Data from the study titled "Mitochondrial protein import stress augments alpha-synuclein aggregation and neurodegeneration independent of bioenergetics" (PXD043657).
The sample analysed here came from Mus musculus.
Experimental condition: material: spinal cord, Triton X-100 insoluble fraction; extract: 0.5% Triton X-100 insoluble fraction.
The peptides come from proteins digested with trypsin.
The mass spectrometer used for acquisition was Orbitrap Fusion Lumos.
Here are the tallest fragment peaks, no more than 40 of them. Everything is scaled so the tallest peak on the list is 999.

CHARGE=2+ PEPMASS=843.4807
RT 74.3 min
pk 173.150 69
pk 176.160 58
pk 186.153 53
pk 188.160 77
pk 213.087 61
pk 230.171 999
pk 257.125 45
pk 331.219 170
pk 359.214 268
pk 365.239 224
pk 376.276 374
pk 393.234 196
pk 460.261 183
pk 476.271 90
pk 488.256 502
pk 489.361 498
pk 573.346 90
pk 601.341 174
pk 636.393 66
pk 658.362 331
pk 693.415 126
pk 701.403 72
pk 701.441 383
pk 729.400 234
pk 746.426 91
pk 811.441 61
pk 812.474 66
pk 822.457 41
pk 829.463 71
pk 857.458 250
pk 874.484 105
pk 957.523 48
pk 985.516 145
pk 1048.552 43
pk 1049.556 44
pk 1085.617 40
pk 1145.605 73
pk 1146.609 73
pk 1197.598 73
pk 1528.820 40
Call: [+229.1629]-EELGAQQPDLK[+229.1629] (99%)
Elemental formula: C68[13C]8H126N16[15N]2O24; Precursor mass error: +4.0 ppm; Share of listed intensity explained: 77%; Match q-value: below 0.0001; From protein: Sepiapterin reductase (Spr, Q64105)
Fragment assignments:
ion	m/z
y1	376.28
y2	489.36
y4	701.44
y8	1085.62
b1	359.21
b2	488.26
b3	601.34
b4	658.36
b5	729.40
b6	857.46
b7	985.52
b9	1197.60
y5-NH3	812.47
a1	331.22
a2	460.26
a3	573.35
a5	701.40
a6	829.46
a7	957.52
int PD	213.09
int QQ	257.13
intact tag	230.17
Probably mixed in: [+229.1629]-YM[+15.9949]PPEEGPYK[+229.1629], charge 2, m/z 842.94; its peaks: y3 636.39, y4 693.42, y5 822.46, y7 1048.55, y8 1145.61